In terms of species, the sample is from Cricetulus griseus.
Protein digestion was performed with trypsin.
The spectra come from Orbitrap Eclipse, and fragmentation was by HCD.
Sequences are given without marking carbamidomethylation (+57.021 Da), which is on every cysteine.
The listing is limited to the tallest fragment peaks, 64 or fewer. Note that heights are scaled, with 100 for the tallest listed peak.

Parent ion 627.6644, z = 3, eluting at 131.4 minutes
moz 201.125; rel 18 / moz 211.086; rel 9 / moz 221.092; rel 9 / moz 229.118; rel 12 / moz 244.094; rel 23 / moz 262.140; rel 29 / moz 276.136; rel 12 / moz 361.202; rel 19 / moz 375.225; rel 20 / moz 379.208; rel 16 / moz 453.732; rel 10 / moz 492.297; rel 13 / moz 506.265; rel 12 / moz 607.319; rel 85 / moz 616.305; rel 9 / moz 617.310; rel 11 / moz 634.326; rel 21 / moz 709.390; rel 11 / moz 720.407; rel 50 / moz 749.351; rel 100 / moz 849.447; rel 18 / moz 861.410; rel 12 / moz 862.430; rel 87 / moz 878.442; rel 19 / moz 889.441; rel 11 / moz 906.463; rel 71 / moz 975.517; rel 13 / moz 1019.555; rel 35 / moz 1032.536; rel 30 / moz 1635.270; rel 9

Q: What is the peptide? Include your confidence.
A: HLQIDIEGLIDQMIDK (secure, 99%)

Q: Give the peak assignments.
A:
| m/z | ion |
|---|---|
| 201.125 | internal ID-CO |
| 229.118 | internal ID |
| 244.094 | internal DQ |
| 262.140 | y2 |
| 361.202 | b3-H2O |
| 375.225 | y3 |
| 379.208 | b3 |
| 453.732 | b8 2+ |
| 492.297 | b4 |
| 506.265 | y4 |
| 607.319 | b5 |
| 616.305 | y5-H2O |
| 634.326 | y5 |
| 720.407 | b6 |
| 749.351 | y6 |
| 849.447 | b7 |
| 862.430 | y7 |
| 889.441 | b8-NH3 |
| 906.463 | b8 |
| 975.517 | y8 |
| 1019.555 | b9 |
| 1032.536 | y9 |

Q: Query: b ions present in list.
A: b3, b4, b5, b6, b7, b8 and b9.

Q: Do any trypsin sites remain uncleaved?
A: None present.